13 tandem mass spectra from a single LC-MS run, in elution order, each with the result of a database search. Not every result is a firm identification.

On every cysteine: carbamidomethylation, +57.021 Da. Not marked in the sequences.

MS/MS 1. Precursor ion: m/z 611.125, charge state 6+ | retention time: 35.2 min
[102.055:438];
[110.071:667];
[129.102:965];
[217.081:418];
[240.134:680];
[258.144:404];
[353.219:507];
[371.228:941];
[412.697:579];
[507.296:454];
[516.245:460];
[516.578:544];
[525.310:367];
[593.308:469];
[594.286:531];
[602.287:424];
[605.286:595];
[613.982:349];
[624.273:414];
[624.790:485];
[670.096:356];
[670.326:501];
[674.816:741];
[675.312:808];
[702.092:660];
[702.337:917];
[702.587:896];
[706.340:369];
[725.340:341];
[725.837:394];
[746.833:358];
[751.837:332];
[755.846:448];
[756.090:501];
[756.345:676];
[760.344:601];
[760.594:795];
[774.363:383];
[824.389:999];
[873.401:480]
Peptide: EKLPGVGGGNN[Deamidated]NKEHAHTTTAPTTATN[Deamidated]HPADQHEK (25%); alternatively EKLPGVGGGNNN[Deamidated]KEHAHTTTAPTTATN[Deamidated]HPADQHEK (20%); alternatively EKLPGVGGGN[Deamidated]NNKEHAHTTTAPTTATN[Deamidated]HPADQHEK (20%); alternatively EKLPGVGGGNNNKEHAHTTTAPTTATN[Deamidated]HPADQHEK via the M+1 peak (5%)
Measured neutral mass: 3660.706 Da
Ions assigned (top candidate): y7 (824.389) | y1-H2O (129.102) | b3 (371.228) | y12++ (675.312) | b2-H2O (240.134) | y21+++ (756.345) | H immonium (110.071) | y7++ (412.697) | y14+++ (516.578) | b3-H2O (353.219) | y11++ (624.790) | b5-H2O (507.296) | a1 (102.055) | int TN[Deamidated] (217.081) | b2 (258.144) | y13++ (725.837) | y14++ (774.363) | b5 (525.310)

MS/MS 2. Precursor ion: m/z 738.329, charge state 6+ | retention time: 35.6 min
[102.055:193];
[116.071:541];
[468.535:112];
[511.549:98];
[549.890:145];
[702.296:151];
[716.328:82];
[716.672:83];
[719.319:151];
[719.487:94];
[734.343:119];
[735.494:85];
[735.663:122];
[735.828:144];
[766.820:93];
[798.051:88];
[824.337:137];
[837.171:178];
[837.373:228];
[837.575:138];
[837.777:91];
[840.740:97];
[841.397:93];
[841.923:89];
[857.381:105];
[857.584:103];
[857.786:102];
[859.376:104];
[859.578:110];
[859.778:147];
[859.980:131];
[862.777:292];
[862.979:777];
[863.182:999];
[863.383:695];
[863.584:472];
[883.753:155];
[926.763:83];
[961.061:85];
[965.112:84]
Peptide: RPSHGKHEDDEDEDEEEDQPRPDHPPQRPSRPEQQEP (60%)
Measured neutral mass: 4423.930 Da
Ions assigned: y1 (116.071) | E immonium (102.055) | y22+++ (883.753) | b12++ (702.296) | b14+++ (549.890) | precursor-NH3^6 M+2 (735.828) | b14++ (824.337) | precursor-NH3^6 M+1 (735.663) | b12+++ (468.535) | b13+++ (511.549) | y21+++ (840.740) | b13++ (766.820) | y14++ (841.923) | precursor-NH3^6 (735.494) | y24+++ (965.112) | y23+++ (926.763)

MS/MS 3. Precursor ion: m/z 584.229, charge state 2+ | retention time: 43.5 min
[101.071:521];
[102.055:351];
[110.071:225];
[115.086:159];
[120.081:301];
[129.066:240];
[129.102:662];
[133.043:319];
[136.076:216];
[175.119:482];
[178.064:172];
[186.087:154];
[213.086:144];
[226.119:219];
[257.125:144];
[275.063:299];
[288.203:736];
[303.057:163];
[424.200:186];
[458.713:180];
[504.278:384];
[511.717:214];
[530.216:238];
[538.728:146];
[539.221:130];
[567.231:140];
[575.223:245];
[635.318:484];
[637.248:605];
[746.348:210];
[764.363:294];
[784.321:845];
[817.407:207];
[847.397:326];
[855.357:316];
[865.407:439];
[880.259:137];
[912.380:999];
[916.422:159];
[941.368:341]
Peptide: CCT[Dehydrated]EMSELR (80%); alternatively CCTE[Dehydrated]MSELR (10%)
Measured neutral mass: 1166.443 Da
Ions assigned (top candidate): y2 (288.203) | y5 (635.318) | y1 (175.119) | y4 (504.278) | E immonium (102.055) | y7 (847.397) | a1 (133.043) | y6 (764.363) | precursor-H2O++ (575.223) | y6-H2O (746.348) | y7++ (424.200) | b2-H2O (303.057) | b7 (880.259)

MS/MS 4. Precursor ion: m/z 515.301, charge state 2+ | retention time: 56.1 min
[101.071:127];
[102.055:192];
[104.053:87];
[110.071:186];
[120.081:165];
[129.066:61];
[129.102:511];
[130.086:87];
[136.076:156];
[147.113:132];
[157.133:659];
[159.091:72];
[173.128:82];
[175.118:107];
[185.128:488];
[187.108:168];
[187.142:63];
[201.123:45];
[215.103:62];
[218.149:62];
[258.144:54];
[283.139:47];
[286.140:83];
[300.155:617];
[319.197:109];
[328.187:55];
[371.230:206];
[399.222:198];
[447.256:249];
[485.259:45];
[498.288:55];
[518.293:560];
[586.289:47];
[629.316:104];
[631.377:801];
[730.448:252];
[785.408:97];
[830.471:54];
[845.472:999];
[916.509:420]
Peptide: LADVLAGATAK (75%)
Measured neutral mass: 1028.587 Da
Ions assigned: y9 (845.472) | y7 (631.377) | a2 (157.133) | b3 (300.155) | y6 (518.293) | y1-H2O (129.102) | b2 (185.128) | y10 (916.509) | y8 (730.448) | y5 (447.256) | a4 (371.230) | b4 (399.222) | int DV-CO (187.108) | y1 (147.113) | int AG-CO (101.071) | y3 (319.197) | y1-NH3 (130.086) | int ADV (286.140) | y2 (218.149) | int DV (215.103) | int AG (129.066) | int DVL (328.187) | y2-NH3 (201.123)

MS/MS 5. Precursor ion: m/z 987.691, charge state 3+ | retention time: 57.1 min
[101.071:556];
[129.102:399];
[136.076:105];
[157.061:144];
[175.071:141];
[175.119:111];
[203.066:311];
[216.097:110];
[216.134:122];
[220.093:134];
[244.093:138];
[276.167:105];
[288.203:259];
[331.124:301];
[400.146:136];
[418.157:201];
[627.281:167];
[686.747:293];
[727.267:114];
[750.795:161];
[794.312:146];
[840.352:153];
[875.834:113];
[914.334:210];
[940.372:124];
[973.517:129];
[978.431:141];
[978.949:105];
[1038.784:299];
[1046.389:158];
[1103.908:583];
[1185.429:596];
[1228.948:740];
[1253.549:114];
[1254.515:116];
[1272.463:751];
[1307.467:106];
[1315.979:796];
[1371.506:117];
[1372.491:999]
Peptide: SDQSSSYDDD[Dehydrated]EYSKPCCDLCMCTR (35%); alternatively SDQSSSYDD[Dehydrated]DEYSKPCCDLCMCTR (35%); alternatively SDQSSSYDDDE[Dehydrated]YSKPCCDLCMCTR (15%)
Measured neutral mass: 2960.051 Da
Ions assigned (top candidate): y10 (1372.491) | y21++ (1315.979) | y20++ (1272.463) | y19++ (1228.948) | y18++ (1185.429) | y17++ (1103.908) | Q immonium (101.071) | b2 (203.066) | b3 (331.124) | y10++ (686.747) | b4 (418.157) | y11++ (750.795) | y16++ (1046.389) | y6 (840.352) | y12++ (794.312) | a2 (175.071) | int DQ (244.093) | b4-H2O (400.146) | y14++ (940.372) | int SK (216.134) | y22-NH3++ (1371.506) | y5 (727.267) | y1 (175.119) | int QS (216.097) | y21-NH3++ (1307.467) | Y immonium (136.076) | y2 (276.167)

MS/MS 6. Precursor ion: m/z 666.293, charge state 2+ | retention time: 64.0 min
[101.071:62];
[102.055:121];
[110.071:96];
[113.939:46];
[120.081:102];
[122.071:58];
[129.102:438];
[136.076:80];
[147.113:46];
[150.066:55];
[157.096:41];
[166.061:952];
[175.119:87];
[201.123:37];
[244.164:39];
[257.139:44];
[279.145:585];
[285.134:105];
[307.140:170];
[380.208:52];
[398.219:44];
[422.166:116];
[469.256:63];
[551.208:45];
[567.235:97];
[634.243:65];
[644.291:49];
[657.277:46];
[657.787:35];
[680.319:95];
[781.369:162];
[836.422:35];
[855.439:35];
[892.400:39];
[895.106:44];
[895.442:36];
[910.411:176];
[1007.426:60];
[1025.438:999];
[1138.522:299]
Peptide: no peptide assigned
Measured neutral mass: 1330.571 Da

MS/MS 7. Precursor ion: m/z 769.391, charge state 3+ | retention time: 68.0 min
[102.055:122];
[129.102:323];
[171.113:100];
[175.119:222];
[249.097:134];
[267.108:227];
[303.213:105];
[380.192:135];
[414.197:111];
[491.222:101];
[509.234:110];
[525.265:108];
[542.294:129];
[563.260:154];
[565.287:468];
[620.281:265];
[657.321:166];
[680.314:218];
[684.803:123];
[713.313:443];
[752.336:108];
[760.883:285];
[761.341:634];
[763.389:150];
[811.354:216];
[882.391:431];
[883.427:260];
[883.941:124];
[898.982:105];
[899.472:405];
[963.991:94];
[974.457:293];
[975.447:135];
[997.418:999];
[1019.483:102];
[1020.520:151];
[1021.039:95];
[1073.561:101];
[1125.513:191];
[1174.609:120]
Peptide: EHLEPNLEGLTVDEAIQN[Deamidated]KR (70%); alternatively EHLEPNLEGLTVDEAIQ[Deamidated]NKR (20%)
Measured neutral mass: 2305.151 Da
Ions assigned (top candidate): y16++ (899.472) | b2 (267.108) | y1 (175.119) | precursor-H2O+++ (763.389) | b3 (380.192) | b2-H2O (249.097) | a1 (102.055) | y10 (1174.609) | int NLEG (414.197) | b4 (509.234) | y2 (303.213) | b9 (1019.483) | b4-H2O (491.222) | y9 (1073.561) | y17++ (963.991)

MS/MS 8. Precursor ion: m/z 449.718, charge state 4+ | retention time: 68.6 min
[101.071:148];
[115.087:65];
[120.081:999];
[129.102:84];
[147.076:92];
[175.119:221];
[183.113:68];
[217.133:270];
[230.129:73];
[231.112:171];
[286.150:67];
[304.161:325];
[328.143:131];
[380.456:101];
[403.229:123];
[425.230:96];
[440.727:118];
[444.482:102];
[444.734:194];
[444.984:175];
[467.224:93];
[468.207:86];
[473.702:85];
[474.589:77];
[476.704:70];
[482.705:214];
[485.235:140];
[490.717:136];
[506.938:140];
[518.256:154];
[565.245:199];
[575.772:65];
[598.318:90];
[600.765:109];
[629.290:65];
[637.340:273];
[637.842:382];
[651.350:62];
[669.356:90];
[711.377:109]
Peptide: QVQELAFPGSAQDVER plus a sodium ion in place of a proton (+21.982 Da), site not determined (40%)
Measured neutral mass: 1794.843 Da
Ions assigned: F immonium (120.081) | y2 (304.161) | y1 (175.119) | a1 (101.071) | b4 (485.235) | y3 (403.229) | b4-H2O (467.224) | b6 (669.356) | b5 (598.318) | b4-NH3 (468.207) | y2-H2O (286.150) | b6-H2O (651.350)

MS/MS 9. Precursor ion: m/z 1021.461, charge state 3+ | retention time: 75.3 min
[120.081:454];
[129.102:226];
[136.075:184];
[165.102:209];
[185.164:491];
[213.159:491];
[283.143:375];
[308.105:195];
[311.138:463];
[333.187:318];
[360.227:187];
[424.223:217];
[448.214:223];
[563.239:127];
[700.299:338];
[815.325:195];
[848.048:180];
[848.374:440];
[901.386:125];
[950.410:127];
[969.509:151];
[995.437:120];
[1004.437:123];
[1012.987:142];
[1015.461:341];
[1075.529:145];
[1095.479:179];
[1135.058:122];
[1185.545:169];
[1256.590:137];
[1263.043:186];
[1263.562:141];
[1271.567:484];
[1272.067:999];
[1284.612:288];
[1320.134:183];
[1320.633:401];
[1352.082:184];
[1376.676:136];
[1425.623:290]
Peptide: LVFCPQQAEDDKCGDIGISIDHDDGTR via the M+1 peak (85%)
Calculated mass: 3060.3553 Da; Measured neutral mass: 3061.361 Da (M+1 peak)
Ions assigned: y23++ M+1 (1272.067) | a2 (185.164) | b2 (213.159) | y23++ (1271.567) | F immonium (120.081) | y6 (700.299) | y3 (333.187) | y4 (448.214) | y7 (815.325) | b3 (360.227) | y23-NH3++ (1263.043) | y11 (1185.545) | y25+++ (950.410) | y5 (563.239) | y24+++ (901.386)

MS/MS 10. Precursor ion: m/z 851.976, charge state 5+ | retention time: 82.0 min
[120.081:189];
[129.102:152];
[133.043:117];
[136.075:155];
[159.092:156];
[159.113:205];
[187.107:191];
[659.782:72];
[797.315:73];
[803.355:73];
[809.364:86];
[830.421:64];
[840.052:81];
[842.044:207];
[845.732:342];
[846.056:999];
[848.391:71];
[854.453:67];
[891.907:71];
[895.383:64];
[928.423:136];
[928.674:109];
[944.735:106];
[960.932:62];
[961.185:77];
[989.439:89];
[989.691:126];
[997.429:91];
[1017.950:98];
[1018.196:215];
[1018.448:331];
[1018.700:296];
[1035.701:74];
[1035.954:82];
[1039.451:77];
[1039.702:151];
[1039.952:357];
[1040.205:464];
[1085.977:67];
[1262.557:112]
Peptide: VSDDEFN[Ammonia-loss]NYKLVFCPQQAEDDKCGDIGISIDHDDGTR (10%); alternatively VSDDEFNN[Ammonia-loss]YKLVFCPQQAEDDKCGDIGISIDHDDGTR (10%); alternatively VSDDEFNNYKLVFCPQQ[Ammonia-loss]AEDDKCGDIGISIDHDDGTR (5%); alternatively VSDDEFNNYKLVFCPQ[Ammonia-loss]QAEDDKCGDIGISIDHDDGTR (5%)
Measured neutral mass: 4254.844 Da
Ions assigned (top candidate): a2 (159.113) | b2 (187.107) | F immonium (120.081) | Y immonium (136.075) | y8 (928.423) | C(cam) immonium (133.043) | y23-H2O++ (1262.557) | y9-H2O (997.429) | y7-H2O (797.315) | y20-H2O++ (1085.977)

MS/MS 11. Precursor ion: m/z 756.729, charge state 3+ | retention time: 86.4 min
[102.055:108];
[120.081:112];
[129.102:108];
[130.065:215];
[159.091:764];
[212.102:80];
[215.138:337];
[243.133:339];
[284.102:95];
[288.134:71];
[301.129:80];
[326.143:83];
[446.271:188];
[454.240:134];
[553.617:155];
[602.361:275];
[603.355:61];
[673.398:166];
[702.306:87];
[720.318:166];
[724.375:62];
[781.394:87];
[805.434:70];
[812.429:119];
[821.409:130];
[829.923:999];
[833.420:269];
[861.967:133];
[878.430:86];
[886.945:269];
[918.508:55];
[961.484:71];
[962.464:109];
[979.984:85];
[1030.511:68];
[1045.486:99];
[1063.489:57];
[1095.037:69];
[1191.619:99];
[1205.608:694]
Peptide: EGTGSIVFTAIGETVSSAGEKVK via the M+1 peak (60%)
Measured neutral mass: 2267.165 Da (M+1 peak)
Ions assigned: y17++ (861.967) | y16++ (812.429) | F immonium (120.081) | y1-H2O (129.102) | a1 (102.055) | y12 (1191.619) | y8 (805.434) | y18++ (918.508)

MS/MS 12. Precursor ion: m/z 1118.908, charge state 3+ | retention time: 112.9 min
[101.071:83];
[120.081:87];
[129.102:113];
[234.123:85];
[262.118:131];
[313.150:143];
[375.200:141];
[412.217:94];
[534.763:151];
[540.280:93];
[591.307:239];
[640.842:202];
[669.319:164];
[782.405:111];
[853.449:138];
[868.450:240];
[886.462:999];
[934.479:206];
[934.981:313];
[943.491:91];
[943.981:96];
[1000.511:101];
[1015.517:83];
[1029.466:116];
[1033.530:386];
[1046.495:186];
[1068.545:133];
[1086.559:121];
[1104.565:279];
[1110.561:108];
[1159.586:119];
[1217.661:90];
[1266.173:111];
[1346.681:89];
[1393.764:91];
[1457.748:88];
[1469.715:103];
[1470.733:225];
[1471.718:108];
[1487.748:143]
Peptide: unknown
Measured neutral mass: 3353.702 Da

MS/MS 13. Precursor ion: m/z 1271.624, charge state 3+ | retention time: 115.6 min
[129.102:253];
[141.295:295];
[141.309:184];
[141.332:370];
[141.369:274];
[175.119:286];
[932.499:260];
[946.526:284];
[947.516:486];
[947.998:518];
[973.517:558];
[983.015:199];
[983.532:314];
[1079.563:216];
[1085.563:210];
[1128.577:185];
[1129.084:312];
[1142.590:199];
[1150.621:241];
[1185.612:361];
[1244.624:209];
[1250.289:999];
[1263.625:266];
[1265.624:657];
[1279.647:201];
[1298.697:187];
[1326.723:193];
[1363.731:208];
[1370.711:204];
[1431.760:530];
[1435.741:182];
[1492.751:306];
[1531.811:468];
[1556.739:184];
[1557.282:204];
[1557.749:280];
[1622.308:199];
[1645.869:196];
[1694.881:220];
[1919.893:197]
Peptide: GKQQEEEN[Deamidated]EGSNILSGFAPEFLKEAFGVNM[Oxidation]QIVR (45%); alternatively GKQQEEENEGSNILSGFAPEFLKEAFGVNM[Oxidation]QIVR via the M+1 peak (25%)
Measured neutral mass: 3811.850 Da
Ions assigned (top candidate): precursor-CH4SO+++ (1250.289) | precursor-H2O+++ (1265.624) | y16++ (947.516) | y20++ M+1 (1129.084) | y27++ (1492.751) | y1 (175.119) | y8 (932.499) | y10 (1150.621) | y9 (1079.563) | y25++ (1370.711) | y28++ (1557.282) | y11 (1279.647) | y17++ (983.015) | b18 (1919.893) | y23++ (1298.697) | y20++ (1128.577)

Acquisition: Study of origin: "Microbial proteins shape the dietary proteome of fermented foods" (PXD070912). Bead-beating lysis in 5% SDS, S-Trap digestion with trypsin, 1 µg peptides on 75 cm PepMap C18 nanoLC, 140 min gradient, Orbitrap Exploris 480 DDA top-15. Sample conditions: material: tempeh; extract: SDS lysate, S-Trap tryptic peptides. The peptides result from digestion with trypsin. How were the spectra acquired? On Orbitrap Exploris 480, using HCD.